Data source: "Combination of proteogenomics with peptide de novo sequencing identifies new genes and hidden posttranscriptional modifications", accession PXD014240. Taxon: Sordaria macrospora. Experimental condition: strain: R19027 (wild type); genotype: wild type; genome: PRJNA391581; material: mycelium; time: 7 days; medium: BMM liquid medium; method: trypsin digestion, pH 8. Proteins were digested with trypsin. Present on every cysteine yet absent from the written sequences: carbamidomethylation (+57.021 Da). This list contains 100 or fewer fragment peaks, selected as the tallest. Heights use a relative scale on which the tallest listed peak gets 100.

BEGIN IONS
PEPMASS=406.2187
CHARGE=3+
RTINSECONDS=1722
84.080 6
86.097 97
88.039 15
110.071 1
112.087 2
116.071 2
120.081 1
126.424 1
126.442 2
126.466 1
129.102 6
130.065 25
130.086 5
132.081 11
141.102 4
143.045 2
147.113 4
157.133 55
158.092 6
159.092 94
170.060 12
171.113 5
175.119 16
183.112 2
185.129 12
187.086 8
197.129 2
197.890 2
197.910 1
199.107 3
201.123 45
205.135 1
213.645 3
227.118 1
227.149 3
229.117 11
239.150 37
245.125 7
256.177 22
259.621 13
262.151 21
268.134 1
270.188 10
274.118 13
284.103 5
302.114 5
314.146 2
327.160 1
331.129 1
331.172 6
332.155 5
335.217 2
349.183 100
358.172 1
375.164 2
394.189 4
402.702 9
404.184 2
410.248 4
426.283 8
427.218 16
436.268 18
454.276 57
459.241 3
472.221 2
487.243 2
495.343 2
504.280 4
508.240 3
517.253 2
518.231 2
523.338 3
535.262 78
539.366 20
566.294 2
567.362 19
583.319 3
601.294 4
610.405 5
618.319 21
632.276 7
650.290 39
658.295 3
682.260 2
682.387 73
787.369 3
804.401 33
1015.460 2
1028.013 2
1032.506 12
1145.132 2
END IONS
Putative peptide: VRPTLDWSSR (confidence 0.99)
Mods: none
Bond coverage: 7 of 9
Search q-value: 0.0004
Protein: Calpain catalytic domain-containing protein (SMACR_04079, A0A8S8ZMG9)
Protein positions: 553-562
Measured neutral mass: 1215.634 Da
Ion assignments:
* 86.097 = imm L/I
* 88.039 = imm D
* 112.087 = imm R-NH3
* 120.081 = b2-NH3(2+)
* 158.092 = y1-NH3
* 159.092 = imm W
* 171.113 = int(PT-CO)
* 175.119 = y1
* 199.107 = int(PT)
* 201.123 = int(LD-CO)
* 229.117 = int(LD)
* 239.150 = b2-NH3
* 245.125 = y2-NH3
* 256.177 = b2
* 259.621 = y4-NH3(2+)
* 262.151 = y2
* 268.134 = y4(2+)
* 274.118 = int(WS)
* 302.114 = int(DW)
* 331.172 = y3-H2O
* 332.155 = y3-NH3
* 335.217 = b3-H2O
* 349.183 = y3
* 426.283 = a4
* 427.218 = int(PTLD)
* 436.268 = b4-H2O
* 454.276 = b4
* 517.253 = y4-H2O
* 518.231 = y4-NH3
* 535.262 = y4
* 539.366 = a5
* 567.362 = b5
* 632.276 = y5-H2O
* 650.290 = y5
* 682.387 = b6